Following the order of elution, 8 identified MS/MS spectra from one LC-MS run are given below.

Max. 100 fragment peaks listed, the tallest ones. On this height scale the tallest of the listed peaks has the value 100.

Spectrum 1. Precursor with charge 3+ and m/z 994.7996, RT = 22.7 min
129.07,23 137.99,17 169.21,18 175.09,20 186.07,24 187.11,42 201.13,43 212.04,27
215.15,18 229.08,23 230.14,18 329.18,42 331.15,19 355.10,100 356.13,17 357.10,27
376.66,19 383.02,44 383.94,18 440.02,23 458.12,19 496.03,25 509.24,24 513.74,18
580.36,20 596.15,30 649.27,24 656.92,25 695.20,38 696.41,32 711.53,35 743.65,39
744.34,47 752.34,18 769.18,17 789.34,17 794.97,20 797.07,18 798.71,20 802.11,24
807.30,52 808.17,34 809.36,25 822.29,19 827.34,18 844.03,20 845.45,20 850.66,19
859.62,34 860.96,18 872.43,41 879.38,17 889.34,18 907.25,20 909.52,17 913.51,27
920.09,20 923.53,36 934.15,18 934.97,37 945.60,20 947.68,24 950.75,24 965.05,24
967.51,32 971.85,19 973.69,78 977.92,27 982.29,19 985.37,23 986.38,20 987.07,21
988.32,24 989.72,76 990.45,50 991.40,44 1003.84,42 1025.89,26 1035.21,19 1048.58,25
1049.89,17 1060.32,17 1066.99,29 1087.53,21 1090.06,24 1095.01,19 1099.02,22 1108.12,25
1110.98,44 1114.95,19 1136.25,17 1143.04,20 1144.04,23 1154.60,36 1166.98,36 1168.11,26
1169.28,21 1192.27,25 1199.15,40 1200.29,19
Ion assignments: y5 (509.24) | y6 +S (596.15) | y8 +YI (872.43) | y13(2+) (695.20) | y14(2+) +P (744.34) | y19(2+) (1035.21) | y20(2+) +Q (1099.02) | y22(2+) +AE (1199.15) | b2 +DL (229.08) | b3 +Q (357.10) | b4 +T (458.12) | y1-H2O (129.07) | a2 (201.13) | a3 (329.18)
Match: DLQTQAEQSNRPQPPFSDAYISGM[+15.9949]SAK
Probability correct: 99%
Measured neutral mass: 2981.377 Da

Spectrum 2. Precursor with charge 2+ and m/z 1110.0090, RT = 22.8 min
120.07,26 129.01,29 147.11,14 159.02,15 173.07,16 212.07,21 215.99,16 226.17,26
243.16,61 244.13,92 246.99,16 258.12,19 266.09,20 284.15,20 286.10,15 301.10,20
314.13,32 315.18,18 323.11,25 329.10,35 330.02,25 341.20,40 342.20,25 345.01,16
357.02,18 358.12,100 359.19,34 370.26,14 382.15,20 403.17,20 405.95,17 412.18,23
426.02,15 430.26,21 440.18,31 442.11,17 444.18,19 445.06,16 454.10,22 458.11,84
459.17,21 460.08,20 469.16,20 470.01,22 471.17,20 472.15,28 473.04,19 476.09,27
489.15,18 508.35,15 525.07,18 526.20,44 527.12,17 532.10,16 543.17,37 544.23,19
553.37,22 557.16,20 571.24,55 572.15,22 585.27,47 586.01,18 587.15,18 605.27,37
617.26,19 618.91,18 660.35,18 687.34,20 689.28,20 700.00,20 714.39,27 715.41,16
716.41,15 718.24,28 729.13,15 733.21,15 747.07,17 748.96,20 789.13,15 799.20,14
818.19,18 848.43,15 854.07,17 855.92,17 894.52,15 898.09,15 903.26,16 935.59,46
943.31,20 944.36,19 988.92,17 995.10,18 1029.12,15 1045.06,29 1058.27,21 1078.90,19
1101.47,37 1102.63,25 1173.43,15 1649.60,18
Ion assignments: y1 +K (147.11) | y2 +P (244.13) | y3 +N (358.12) | y5 +NI (585.27) | y6 +E (714.39) | y8 +ND (943.31) | y9 +D (1058.27) | y10 +D (1173.43) | y18(2+) (988.92) | b2 +IE (243.16) | b3 +A (314.13) | b5 +TG (472.15) | b6 +V (571.24) | b7 +F (718.24) | y1-H2O (129.01) | b5-H2O (454.10) | a3 (286.10) | a5 (444.18) | a6 (543.17) | imm F (120.07) | y3 13C (359.19) | b6 13C (572.15) | y6 13C (715.41)
Match: IEATGVFVNDDDNDENINPK
Probability correct: 99%
Measured neutral mass: 2218.003 Da

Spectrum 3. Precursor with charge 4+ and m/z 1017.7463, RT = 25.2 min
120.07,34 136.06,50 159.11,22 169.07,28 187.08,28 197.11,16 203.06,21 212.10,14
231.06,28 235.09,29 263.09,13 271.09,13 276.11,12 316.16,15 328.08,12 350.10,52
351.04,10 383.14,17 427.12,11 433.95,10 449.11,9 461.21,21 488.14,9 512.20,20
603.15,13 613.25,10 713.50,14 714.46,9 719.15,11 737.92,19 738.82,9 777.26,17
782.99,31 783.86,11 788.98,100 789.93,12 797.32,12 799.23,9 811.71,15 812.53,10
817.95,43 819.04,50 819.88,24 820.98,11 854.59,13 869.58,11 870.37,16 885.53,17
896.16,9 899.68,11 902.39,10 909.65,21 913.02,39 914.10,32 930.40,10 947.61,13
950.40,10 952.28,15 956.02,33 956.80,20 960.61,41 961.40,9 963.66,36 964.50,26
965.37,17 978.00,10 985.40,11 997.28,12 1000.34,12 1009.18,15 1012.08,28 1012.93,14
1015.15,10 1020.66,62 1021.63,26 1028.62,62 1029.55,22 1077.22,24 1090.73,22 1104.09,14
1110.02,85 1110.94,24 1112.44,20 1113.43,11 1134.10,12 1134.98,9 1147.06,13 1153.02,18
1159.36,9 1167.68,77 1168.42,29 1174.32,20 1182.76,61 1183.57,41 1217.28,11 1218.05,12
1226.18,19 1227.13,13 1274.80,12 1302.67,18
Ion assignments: y4 (461.21) | y9 (930.40) | y15(2+) (819.04) | y16(2+) +T (869.58) | y17(2+) +S (913.02) | y18(2+) +T (963.66) | y19(2+) +N (1020.66) | y20(2+) +L (1077.22) | y21(2+) +N (1134.10) | y22(2+) +P (1182.76) | y22(3+) (788.98) | y23(2+) +S (1226.18) | y23(3+) (817.95) | y31(3+) (1110.02) | b2 +TE (231.06) | b3 +P (328.08) | b4 +V (427.12) | b6 +GE (613.25) | b8 +EG (799.23) | b19(2+) (1015.15) | a2 (203.06) | imm F (120.07)
Match: TEPVGEEGPMSLDFQSPNLNTSTPNPNKRPGSLDLNSK
Probability correct: 99%
Measured neutral mass: 4066.956 Da

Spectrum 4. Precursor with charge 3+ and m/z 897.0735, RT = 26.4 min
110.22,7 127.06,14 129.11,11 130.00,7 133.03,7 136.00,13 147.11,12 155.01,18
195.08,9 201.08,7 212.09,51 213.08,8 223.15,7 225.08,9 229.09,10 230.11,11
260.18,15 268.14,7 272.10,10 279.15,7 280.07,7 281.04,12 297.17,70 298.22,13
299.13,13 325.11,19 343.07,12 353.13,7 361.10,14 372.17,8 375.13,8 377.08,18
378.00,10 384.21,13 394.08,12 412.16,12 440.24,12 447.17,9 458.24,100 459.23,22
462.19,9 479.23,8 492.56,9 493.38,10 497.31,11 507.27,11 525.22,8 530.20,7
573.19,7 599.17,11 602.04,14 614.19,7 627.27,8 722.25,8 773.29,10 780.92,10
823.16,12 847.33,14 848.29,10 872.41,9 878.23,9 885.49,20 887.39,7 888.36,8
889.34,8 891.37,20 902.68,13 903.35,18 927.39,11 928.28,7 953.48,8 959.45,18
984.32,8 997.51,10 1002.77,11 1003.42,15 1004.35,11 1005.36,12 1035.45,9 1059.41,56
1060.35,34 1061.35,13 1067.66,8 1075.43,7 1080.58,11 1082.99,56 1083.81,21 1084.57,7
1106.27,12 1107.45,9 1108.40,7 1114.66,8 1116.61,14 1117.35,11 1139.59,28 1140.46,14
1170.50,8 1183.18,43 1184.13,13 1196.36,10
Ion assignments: y1 +K (147.11) | y2 +L (260.18) | y3 +T (361.10) | y4 +P (458.24) | y5 +D (573.19) | y7 +C[+57.0215]N (847.33) | y9 +PD (1059.41) | y9(2+) (530.20) | y10 +H (1196.36) | y13(2+) +DAY (773.29) | y14(2+) +V (823.16) | y15(2+) +C[+57.0215] (903.35) | y16(2+) +L (959.45) | y17(2+) +S (1003.42) | y18(2+) +C[+57.0215] (1082.99) | y19(2+) +I (1139.59) | y20(2+) +S (1183.18) | b2 +GP (155.01) | b3 +G (212.09) | b4 +L (325.11) | b5 +S (412.16) | b6 +I (525.22) | b20(2+) (1116.61) | y4-H2O (440.24) | b6-H2O (507.27) | a2 (127.06) | a4 (297.17) | a5 (384.21) | imm Y (136.00) | y4 13C (459.23) | y9 13C (1060.35)
Match: GPGLSIC[+57.0215]SLC[+57.0215]VDAYHPDC[+57.0215]NDPTLK
Probability correct: 99%
Measured neutral mass: 2688.199 Da

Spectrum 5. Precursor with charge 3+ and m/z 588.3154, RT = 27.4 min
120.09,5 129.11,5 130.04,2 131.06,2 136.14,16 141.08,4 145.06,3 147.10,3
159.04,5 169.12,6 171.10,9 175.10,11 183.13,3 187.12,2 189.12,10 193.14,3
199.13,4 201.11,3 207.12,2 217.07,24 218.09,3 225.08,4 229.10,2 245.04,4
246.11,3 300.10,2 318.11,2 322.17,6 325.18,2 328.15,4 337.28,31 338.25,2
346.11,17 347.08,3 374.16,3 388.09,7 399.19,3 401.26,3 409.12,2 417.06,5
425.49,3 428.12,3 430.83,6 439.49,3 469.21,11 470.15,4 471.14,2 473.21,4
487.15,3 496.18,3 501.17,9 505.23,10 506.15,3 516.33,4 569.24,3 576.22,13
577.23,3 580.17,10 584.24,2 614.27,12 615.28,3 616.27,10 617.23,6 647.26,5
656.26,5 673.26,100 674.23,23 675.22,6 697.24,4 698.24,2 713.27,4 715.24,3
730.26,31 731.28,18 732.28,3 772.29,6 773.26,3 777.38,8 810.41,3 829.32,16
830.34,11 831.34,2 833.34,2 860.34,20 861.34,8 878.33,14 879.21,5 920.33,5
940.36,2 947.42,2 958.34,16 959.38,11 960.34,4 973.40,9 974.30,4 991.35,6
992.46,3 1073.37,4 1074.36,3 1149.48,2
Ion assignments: y1 +R (175.10) | y3 +QA (374.16) | y4 +M (505.23) | y5 +A (576.22) | y6 +P (673.26) | y6(2+) (337.28) | y7 +V (772.29) | y10 +YTL (1149.48) | b2 +SH (225.08) | b3 +Y (388.09) | b4 +L (501.17) | b5 +L (614.27) | b6 +Y (777.38) | b7 +T (878.33) | b8(2+) +L (496.18) | y2-NH3 (229.10) | y6-NH3 (656.26) | y14-H2O(2+) (829.32) | b7-H2O (860.34) | b8-H2O (973.40) | imm Y (136.14) | y4 13C (506.15) | y5 13C (577.23) | b5 13C (615.28) | y6 13C (674.23) | y7 13C (773.26) | b7-H2O 13C (861.34) | b7 13C (879.21) | b8-H2O 13C (974.30)
Match: SHYLLYTLVPAMQAR
Probability correct: 99%
Measured neutral mass: 1761.924 Da

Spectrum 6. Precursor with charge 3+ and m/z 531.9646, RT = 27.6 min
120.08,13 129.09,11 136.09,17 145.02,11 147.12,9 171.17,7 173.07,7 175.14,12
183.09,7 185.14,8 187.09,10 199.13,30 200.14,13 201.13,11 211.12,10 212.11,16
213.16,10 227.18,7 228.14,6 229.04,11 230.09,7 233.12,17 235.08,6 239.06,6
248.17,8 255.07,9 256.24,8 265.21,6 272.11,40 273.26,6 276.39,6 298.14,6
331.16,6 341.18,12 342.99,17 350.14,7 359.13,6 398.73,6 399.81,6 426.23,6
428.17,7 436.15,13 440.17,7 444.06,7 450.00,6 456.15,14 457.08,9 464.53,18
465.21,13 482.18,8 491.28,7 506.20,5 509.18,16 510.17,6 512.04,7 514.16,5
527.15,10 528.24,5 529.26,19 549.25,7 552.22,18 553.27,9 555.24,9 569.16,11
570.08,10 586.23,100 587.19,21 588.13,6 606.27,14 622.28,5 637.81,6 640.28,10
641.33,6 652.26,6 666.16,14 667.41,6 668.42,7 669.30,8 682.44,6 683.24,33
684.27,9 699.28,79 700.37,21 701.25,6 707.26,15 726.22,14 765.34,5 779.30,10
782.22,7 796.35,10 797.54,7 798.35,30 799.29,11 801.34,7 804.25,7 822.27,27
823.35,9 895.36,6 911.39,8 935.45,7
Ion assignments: y1 +R (175.14) | y2 +P (272.11) | y4 +QE (529.26) | y5 +G (586.23) | y6 +L (699.28) | y7 +V (798.35) | y8 +L (911.39) | y8(2+) (456.15) | b2 +LI (227.18) | b3 +N (341.18) | b5 +PN (552.22) | b6 +M (683.24) | b7 +L (796.35) | b8 +V (895.36) | y2-NH3 (255.07) | y5-NH3 (569.16) | a2 (199.13) | y5 13C (587.19) | y6 13C (700.37) | y7 13C (799.29)
Match: LINPNMLVLGQEPR
Probability correct: 99%
Measured neutral mass: 1592.872 Da

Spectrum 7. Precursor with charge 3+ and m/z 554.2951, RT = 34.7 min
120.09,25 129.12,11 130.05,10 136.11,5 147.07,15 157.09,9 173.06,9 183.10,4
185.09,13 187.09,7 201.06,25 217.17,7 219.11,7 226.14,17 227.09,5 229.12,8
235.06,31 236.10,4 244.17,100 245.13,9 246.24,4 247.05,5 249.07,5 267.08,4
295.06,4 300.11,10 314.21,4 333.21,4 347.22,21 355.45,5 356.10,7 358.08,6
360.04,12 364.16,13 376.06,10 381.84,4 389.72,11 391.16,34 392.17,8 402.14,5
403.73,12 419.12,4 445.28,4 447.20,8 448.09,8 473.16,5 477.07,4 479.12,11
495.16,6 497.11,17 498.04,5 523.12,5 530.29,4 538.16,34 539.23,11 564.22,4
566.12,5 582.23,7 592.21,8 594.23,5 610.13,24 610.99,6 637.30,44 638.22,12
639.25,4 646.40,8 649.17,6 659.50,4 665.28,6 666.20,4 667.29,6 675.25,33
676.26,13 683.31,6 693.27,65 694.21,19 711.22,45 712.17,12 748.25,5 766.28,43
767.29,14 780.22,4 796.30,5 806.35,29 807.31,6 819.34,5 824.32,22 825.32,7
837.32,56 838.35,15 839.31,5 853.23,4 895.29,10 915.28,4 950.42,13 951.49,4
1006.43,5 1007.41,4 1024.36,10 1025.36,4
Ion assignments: y1 +K (147.07) | y2 +P (244.17) | y3 +F (391.16) | y4 +F (538.16) | y5 +V (637.30) | y6 +E (766.28) | y7 +A (837.32) | y7(2+) (419.12) | y8 +L (950.42) | b2 +HP (235.06) | b4 +FD (497.11) | b5 +L (610.13) | b6 +T (711.22) | b7 +L (824.32) | b8 +A (895.29) | b9 +E (1024.36) | y2-H2O (226.14) | y6-H2O (748.25) | y7-H2O (819.34) | b3-H2O (364.16) | b4-H2O (479.12) | b5-H2O (592.21) | b6-H2O (693.27) | b7-H2O (806.35) | b7-H2O(2+) (403.73) | b9-H2O (1006.43) | imm F (120.09) | y3 13C (392.17) | b4 13C (498.04) | y4 13C (539.23) | b5 13C (610.99) | y5 13C (638.22) | b6-H2O 13C (694.21) | b6 13C (712.17) | y6 13C (767.29) | b7-H2O 13C (807.31) | b7 13C (825.32) | y7 13C (838.35) | y8 13C (951.49) | b9-H2O 13C (1007.41) | b9 13C (1025.36)
Match: HPFDLTLAEVFFPK
Probability correct: 99%
Measured neutral mass: 1659.863 Da

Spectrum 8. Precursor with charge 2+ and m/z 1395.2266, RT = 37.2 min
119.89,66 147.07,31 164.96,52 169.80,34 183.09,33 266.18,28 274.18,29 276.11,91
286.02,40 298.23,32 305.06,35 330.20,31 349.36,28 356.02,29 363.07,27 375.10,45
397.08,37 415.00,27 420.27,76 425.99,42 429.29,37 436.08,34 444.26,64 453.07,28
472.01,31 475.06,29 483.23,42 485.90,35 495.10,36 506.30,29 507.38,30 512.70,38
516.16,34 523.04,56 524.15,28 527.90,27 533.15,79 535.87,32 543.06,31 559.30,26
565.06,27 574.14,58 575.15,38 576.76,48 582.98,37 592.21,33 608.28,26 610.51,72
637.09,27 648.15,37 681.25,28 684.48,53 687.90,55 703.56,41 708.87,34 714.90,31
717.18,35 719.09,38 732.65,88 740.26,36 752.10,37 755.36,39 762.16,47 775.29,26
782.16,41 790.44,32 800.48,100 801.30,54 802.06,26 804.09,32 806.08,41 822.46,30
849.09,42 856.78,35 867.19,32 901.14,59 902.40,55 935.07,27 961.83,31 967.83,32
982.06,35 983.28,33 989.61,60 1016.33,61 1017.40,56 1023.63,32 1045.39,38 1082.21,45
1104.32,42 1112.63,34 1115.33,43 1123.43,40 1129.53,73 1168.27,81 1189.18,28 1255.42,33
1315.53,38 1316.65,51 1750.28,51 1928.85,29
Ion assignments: y1 +K (147.07) | y4 +SGE (420.27) | y5 +L (533.15) | y7 +GI (703.56) | y8 +P (800.48) | y10 +DT (1016.33) | y11 +V (1115.33) | y13 +SI (1315.53) | y14(2+) +I (714.90) | b3 +FQC[+57.0215] (436.08) | b4 +S (523.04) | b8 (867.19) | b4-NH3 (506.30) | b5-H2O (592.21) | b10-H2O (1045.39) | a6 (681.25) | y2 or b2 (276.11) | y8 13C (801.30)
Match: FQC[+57.0215]SSVASPVLNAISIVDTPGILSGEK
Probability correct: 99%
Measured neutral mass: 2788.439 Da

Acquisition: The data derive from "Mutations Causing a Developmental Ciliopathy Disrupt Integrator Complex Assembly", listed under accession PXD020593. The study's record names Drosophila melanogaster and Homo sapiens. Recorded for this sample: strain: S2. Cleaved with trypsin. MS/MS acquired on Orbitrap Fusion. Fragments were measured at unit resolution, so match them within 0.5 m/z.